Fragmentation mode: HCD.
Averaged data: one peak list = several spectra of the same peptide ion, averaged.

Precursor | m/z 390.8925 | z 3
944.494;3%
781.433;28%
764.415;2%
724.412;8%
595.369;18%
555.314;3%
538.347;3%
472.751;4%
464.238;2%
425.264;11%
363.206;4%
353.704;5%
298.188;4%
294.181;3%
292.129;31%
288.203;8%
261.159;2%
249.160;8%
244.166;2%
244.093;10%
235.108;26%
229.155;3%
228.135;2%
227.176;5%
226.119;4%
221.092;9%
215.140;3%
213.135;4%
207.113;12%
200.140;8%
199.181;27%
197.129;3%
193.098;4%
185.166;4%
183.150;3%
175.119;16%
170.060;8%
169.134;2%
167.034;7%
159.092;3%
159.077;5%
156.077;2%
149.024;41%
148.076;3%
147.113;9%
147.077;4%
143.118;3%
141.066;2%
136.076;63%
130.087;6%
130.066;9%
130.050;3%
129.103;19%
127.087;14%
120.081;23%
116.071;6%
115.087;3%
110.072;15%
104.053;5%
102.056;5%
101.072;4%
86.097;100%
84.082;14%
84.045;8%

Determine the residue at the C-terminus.
Arginine, i.e. R.

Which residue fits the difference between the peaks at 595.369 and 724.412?
The step is 129.043; glutamate (E) has residue mass 129.043 and matches it.

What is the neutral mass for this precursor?
1169.656 Da, found by subtracting 1.00728 from the m/z and multiplying the difference by 3.

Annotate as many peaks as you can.
mz,ion
84.045,imm E-H2O
86.097,imm L/I
102.056,imm E
110.072,imm H
136.076,imm Y
175.119,y1
193.098,internal-YG-CO
199.181,a2
213.135,y3++
221.092,internal-YG
227.176,b2
244.093,internal-GEG
288.203,y2
298.188,y5++
353.704,y6-H2O++
425.264,y3
464.238,y8-NH3++
472.751,y8++
538.347,y4
595.369,y5
724.412,y6
781.433,y7
944.494,y8

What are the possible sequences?
LLYGEGLHIR, confident